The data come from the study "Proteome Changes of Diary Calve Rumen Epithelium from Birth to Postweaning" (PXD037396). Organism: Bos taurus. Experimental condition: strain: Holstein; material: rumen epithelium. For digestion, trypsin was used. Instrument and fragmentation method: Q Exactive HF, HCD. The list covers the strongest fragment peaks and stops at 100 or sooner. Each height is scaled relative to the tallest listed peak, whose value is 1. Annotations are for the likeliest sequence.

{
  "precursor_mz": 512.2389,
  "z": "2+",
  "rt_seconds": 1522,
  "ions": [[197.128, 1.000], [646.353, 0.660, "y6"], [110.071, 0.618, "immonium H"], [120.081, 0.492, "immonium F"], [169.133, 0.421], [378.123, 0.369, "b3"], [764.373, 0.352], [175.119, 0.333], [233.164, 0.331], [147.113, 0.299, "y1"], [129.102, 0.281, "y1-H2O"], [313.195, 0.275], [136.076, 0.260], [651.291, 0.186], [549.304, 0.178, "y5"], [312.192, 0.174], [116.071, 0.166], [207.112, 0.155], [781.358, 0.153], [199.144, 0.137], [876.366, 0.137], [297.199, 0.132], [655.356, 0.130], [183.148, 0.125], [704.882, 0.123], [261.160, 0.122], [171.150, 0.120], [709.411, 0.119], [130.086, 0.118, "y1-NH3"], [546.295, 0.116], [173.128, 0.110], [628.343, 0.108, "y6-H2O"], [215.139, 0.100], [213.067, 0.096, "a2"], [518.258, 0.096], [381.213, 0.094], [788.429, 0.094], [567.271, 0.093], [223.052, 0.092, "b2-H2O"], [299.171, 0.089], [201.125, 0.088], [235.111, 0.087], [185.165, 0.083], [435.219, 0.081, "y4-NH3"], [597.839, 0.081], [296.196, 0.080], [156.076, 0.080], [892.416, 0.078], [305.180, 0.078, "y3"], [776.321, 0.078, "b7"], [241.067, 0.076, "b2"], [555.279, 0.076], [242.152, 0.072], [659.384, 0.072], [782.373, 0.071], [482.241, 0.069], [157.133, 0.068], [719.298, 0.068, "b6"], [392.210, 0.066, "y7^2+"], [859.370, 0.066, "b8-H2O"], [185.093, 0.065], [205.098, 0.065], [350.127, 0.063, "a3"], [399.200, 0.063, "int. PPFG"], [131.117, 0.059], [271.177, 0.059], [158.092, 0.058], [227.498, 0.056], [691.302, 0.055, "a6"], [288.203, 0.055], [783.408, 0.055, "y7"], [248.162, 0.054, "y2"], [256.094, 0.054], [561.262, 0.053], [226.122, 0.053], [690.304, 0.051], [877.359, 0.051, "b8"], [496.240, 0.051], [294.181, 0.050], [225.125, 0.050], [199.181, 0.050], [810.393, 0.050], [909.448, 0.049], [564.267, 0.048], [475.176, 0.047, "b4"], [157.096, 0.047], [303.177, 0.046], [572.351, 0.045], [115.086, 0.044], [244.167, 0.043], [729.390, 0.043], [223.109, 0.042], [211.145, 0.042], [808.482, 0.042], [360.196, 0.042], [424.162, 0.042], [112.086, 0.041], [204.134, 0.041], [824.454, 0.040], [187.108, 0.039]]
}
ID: C[Pyro-carbamidomethyl]PHPPFGTK (low, 60%)